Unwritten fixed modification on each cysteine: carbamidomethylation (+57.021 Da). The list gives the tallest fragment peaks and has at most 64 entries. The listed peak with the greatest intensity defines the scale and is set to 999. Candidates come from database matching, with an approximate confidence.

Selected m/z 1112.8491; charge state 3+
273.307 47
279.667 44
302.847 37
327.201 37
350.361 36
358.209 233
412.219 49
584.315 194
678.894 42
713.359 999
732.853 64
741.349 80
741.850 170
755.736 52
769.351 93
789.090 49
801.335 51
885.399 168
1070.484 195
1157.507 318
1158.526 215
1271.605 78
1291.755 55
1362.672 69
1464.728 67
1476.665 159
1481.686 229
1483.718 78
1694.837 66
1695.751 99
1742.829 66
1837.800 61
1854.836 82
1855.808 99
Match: LNVFKNDQDTWDYTNPNLSGQGDPGSNPNK picked at isotope +1 0.90
Mods: none
Monoisotopic mass: 3334.5127 Da
Intensity explained: 70%
Bond coverage: 8 of 29
Order not shown by the fragments: L1-V3, F4-D12, Y13-N15, P16-L18, G20-Q21, G22-D23, P24-N27, P28-K30
Peak identities:
mz,ion
358.209,y3 +PNK
713.359,y7
885.399,y9 +GD
1070.484,y11 +GQ
1157.507,y12 +S
1481.686,y15 +PNL
741.349,y15²⁺
327.201,b3 +LNV
1476.665,b12
1854.836,b15 +YTN
732.853,y15-NH3²⁺
1158.526,b10-NH3
1837.800,b15-NH3
412.219,internal-PNLS
741.850,y15²⁺ isotope

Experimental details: The sample material stems from Homo sapiens. Sample conditions: strain: U2OS; extract: His10-SUMO-2 conjugate purification (denaturing). Proteolysis: trypsin. Fragmentation by HCD.